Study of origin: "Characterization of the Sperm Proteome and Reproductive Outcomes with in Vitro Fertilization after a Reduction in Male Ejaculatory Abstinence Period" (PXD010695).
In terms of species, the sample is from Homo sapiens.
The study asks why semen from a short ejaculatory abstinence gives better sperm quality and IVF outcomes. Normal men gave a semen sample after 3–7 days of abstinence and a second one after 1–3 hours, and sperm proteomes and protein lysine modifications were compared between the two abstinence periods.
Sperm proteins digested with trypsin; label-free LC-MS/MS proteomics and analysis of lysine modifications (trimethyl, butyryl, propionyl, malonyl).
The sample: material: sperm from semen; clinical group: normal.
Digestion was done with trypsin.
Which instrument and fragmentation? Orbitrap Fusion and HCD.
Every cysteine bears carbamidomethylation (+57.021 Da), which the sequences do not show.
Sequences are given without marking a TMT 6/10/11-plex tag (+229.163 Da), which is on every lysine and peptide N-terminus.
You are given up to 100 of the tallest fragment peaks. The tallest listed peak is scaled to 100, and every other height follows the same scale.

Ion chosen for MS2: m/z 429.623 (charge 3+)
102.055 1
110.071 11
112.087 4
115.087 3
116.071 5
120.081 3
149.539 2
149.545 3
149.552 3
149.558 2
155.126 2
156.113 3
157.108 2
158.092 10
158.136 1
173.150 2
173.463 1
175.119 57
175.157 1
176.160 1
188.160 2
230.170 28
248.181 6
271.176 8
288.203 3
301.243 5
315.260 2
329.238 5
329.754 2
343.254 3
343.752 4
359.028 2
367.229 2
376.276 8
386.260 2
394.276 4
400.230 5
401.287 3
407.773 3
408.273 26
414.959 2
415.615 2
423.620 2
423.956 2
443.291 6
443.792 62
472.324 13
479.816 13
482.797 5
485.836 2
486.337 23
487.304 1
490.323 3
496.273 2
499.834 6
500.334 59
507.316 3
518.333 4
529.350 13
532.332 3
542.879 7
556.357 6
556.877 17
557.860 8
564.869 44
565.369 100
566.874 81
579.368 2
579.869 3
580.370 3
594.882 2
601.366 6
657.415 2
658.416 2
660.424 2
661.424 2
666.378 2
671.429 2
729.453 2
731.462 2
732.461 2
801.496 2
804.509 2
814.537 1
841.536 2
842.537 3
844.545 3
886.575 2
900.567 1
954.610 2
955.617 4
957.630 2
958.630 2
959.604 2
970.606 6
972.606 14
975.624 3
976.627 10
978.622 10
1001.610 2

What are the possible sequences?
1) VKEALLR (very high, 99%)

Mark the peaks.
443.79 → b4++
500.33 → b5++
175.12 → y1
230.17 → cleaved tag
408.27 → b3++
556.88 → b6++
479.82 → y6++
472.32 → y4
158.09 → y1-NH3
271.18 → y2-NH3
601.37 → y5
301.24 → a1
329.24 → b1
112.09 → immonium R-NH3
343.75 → b2++
288.20 → y2
401.29 → y3
958.63 → y6
886.58 → b4
671.43 → internal KEAL
423.96 → p-H2O+++ isotope
423.62 → p-H2O+++
157.11 → y1-H2O
102.06 → immonium E